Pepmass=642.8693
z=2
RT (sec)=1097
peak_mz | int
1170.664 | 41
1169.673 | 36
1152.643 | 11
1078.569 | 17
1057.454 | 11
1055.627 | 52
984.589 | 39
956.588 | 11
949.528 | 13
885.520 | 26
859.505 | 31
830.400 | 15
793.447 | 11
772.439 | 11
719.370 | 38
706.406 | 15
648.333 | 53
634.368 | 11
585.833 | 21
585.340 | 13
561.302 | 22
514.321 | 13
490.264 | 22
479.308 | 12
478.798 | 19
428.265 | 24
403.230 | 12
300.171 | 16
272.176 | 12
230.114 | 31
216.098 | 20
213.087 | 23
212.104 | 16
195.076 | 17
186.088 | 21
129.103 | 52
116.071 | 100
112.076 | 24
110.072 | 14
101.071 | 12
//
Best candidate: KWIKDTIVANP
Probability correct: 99%
Theoretical neutral mass: 1283.7238 Da
Precursor mass error: +0.2 ppm
Backbone bonds with an ion: 6 of 10
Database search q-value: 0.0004
Protein's organism: Homo sapiens
Observed mass: 1283.724 Da
Stretches of unproven order: K1-I3, K4-T6
Assignments:
116.071 → y1
212.104 → y2-H2O
213.087 → y2-NH3
230.114 → y2
428.265 → b3
585.340 → b10(2+)
772.439 → b6
885.520 → b7
984.589 → b8
1055.627 → b9
1152.643 → b10-NH3
1169.673 → b10

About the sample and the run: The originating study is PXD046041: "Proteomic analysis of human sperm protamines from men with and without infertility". The sample under study is from Homo sapiens. Conditions of this sample: material: sperm; extract: acid-extracted protamines, gel bands of protamine 1 and 2. The enzyme used for digestion was trypsin. MS instrument: Orbitrap Fusion Lumos.